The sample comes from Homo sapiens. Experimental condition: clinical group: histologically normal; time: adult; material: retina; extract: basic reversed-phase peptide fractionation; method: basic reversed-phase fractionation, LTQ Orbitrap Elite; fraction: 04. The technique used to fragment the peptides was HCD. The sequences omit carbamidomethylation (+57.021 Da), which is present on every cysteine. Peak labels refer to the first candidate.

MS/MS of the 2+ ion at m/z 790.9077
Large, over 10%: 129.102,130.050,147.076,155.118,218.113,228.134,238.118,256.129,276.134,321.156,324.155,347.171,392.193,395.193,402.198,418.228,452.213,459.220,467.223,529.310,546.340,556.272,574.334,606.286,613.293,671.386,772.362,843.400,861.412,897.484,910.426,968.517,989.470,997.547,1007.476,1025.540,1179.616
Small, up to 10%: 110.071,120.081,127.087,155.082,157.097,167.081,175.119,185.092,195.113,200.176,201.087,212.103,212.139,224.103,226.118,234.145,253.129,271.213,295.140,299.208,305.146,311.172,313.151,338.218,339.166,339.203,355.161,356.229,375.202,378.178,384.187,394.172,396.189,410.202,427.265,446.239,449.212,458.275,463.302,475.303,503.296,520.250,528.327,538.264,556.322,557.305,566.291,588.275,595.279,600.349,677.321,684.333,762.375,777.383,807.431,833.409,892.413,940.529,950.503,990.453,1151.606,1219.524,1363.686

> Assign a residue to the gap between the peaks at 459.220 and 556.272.
For a gap of 97.052, the match is proline (P), with residue mass 97.053.

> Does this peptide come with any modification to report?
No, nothing to report.

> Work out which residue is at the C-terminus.
Q = glutamine.

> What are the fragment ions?
| m/z | ion |
|---|---|
| 120.081 | F immonium |
| 127.087 | GP-CO internal |
| 130.050 | y1-NH3+ |
| 147.076 | y1+ |
| 155.082 | GP internal |
| 157.097 | PS-CO internal |
| 167.081 | PS-H2O internal |
| 185.092 | PS internal |
| 195.113 | PP internal |
| 200.176 | a2+ |
| 201.087 | y2-NH3+ |
| 212.103 | GPG internal |
| 218.113 | y2+ |
| 226.118 | AGP internal |
| 228.134 | VQ internal |
| 238.118 | PSA-H2O internal |
| 256.129 | PSA internal |
| 276.134 | QF internal |
| 305.146 | y3+ |
| 313.151 | GPSA internal |
| 324.155 | PPE internal |
| 338.218 | b3-H2O+ |
| 339.166 | PGPS internal |
| 339.203 | b3-NH3+ |
| 347.171 | QFA internal |
| 355.161 | PEAG internal |
| 356.229 | b3+ |
| 375.202 | VQF internal |
| 384.187 | y4-H2O+ |
| 395.193 | APPE internal |
| 402.198 | y4+ |
| 410.202 | PGPSA internal |
| 446.239 | VQFA internal |
| 452.213 | PPEAG internal |
| 459.220 | y5+ |
| 475.303 | a4+ |
| 503.296 | b4+ |
| 538.264 | y6-H2O+ |
| 546.340 | a5+ |
| 556.272 | y6+ |
| 556.322 | b5-H2O+ |
| 557.305 | b5-NH3+ |
| 574.334 | b5+ |
| 595.279 | y7-H2O+ |
| 613.293 | y7+ |
| 671.386 | b6+ |
| 684.333 | y8+ |
| 892.413 | y10-H2O+ |
| 897.484 | b8+ |
| 910.426 | y10+ |
| 940.529 | a9+ |
| 950.503 | b9-H2O+ |
| 968.517 | b9+ |
| 989.470 | y11-H2O+ |
| 990.453 | y11-NH3+ |
| 997.547 | a10+ |
| 1007.476 | y11+ |
| 1025.540 | b10+ |
| 1179.616 | b12+ |

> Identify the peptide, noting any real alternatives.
{"KVQFAPPEAGPGPSAQ": 0.99}

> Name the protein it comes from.
Arrestin-C (ARR3, P36575), residues 167 to 182.

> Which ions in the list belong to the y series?
y1, y2, y3, y4, y5, y6, y7, y8, y10 and y11.

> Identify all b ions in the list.
b3, b4, b5, b6, b8, b9, b10 and b12.